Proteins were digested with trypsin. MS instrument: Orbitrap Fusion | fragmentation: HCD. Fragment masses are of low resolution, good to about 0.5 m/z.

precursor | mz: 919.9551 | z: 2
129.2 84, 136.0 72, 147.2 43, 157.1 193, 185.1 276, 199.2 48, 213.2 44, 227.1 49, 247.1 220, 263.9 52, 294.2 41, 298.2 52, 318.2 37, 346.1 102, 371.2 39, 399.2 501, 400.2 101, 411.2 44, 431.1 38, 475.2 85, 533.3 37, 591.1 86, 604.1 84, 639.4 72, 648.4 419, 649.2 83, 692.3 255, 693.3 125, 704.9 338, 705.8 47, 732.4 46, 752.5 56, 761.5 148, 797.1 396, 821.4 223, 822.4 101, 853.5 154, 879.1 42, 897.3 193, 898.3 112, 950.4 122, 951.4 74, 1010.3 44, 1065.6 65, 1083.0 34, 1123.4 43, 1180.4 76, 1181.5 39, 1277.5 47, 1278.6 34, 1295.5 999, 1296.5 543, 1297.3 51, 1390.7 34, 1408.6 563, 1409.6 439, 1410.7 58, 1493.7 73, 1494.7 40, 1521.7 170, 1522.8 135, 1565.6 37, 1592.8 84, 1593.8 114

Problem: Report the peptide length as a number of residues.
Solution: Number of residues: 16.

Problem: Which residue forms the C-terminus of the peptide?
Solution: Aspartate, symbol D.

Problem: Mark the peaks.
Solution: {"a1": 129.2, "y2": 247.1, "y3": 318.2, "a3": 371.2, "b3": 399.2, "b3 M+1": 400.2, "y4": 431.1, "b9++": 533.3, "b11++": 648.4, "b6": 692.3, "b6 M+1": 693.3, "b12++": 704.9, "b13++": 761.5, "b14++": 797.1, "b7": 821.4, "b7 M+1": 822.4, "b15++": 853.5, "b8": 950.4, "b8 M+1": 951.4, "b9": 1065.6, "b10": 1180.4, "b10 M+1": 1181.5, "b11-H2O": 1277.5, "b11": 1295.5, "b11 M+1": 1296.5, "b12-H2O": 1390.7, "b12": 1408.6, "b12 M+1": 1409.6, "a13": 1493.7, "b13": 1521.7, "b13 M+1": 1522.8, "b14": 1592.8}

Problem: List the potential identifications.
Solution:
- RIEPPVEEDDDIIALD [near certain, 99%]

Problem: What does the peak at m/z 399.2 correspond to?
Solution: It is b3 at m/z 399.2: the first 3 residues (RIE), charge 1+.